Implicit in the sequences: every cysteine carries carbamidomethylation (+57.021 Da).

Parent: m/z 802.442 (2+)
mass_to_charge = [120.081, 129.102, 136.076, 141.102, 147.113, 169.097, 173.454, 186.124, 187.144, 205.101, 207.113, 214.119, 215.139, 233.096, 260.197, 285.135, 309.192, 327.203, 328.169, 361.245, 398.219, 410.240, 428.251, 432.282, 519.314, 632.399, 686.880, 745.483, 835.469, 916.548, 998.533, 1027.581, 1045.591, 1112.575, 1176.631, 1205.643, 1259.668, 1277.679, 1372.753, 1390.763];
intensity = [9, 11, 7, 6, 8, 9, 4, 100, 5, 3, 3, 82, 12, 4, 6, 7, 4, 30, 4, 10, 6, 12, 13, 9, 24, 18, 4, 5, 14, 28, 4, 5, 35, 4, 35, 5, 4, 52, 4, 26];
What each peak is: y1-H2O 129.102, y1 147.113, a2 186.124, internal LT-CO 187.144, internal TM-CO 205.101, b2 214.119, internal LT 215.139, internal TM 233.096, y2 260.197, b3-H2O 309.192, b3 327.203, y3 361.245, b4-H2O 410.240, b4 428.251, y4 432.282, y5 519.314, y6 632.399, y13-H2O^2+ 686.880, y7 745.483, y9 916.548, y10-H2O 1027.581, y10 1045.591, y11 1176.631, y12-H2O 1259.668, y12 1277.679, y13-H2O 1372.753, y13 1390.763
Potential peptides: {"NVLTMENGLLSATLK": "99%"}
Modifications: none | Elemental formula: C69H122N18O23S | Theoretical neutral mass: 1602.8651 Da | Matched intensity: 87% | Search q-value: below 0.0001 | Source protein: Oxidoreductase (SMUL_0968, A0AA86DZ10) | Neutral mass: 1602.869 Da

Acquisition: The study's record names Sulfurospirillum multivorans and Sulfurospirillum cavolei NBRC 109482. Recorded for this sample: material: cells; extract: crude extract, short SDS gel cleanup. For digestion, trypsin was used. Measured on Orbitrap Fusion (HCD).